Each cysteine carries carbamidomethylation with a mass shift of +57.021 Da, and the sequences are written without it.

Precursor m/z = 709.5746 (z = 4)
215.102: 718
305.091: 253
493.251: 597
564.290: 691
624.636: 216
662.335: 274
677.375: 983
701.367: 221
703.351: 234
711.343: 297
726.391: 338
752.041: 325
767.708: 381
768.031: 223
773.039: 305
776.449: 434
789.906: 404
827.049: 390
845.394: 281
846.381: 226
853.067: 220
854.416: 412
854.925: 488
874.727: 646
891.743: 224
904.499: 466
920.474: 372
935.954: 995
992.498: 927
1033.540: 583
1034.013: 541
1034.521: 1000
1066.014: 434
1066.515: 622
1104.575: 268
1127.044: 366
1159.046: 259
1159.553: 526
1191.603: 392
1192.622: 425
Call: VDSGCWM(+15.99)LYERPNYQGHQYFLR - very likely
Calculated monoisotopic mass: 2834.2693 Da
Matched intensity: 49%
Cleavages seen: 10 of 21
Precursor neutral mass: 2834.269 Da
Order not shown by the fragments: V1-D2, G4-C5, R11-Q15, G16-H17, Q18-R22
Labelled peaks: 215.102 b2; 305.091 internal-SGC; 726.391 y5; 773.039 y17^3+; 789.906 y12^2+; 845.394 y19^3+; 854.416 y13^2+; 854.925 y13^2+ 13C; 920.474 y7; 935.954 y14^2+; 992.498 y15^2+; 1034.013 y16-64^2+; 1034.521 y16-64^2+ 13C; 1066.014 y16^2+; 1066.515 y16^2+ 13C; 1159.046 y17^2+; 1159.553 y17^2+ 13C
Probable second peptide in the scan: GAVSAEQVIAGFNR [z=2] - 493.251 y4; 564.290 y5; 677.375 y6; 904.499 y8; 1033.540 y9; 1104.575 y10

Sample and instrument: The sample was sourced from Mus musculus. Recorded for this sample: material: retina; genotype: Pde6b rd10 homozygous; health: retinitis pigmentosa model; time: postnatal day 38; setting: dark rearing to postnatal day 28, then cyclic light rearing for 9 days; sex: male. The peptides result from digestion with trypsin. Instrument used: Q Exactive. Fragmentation used: HCD.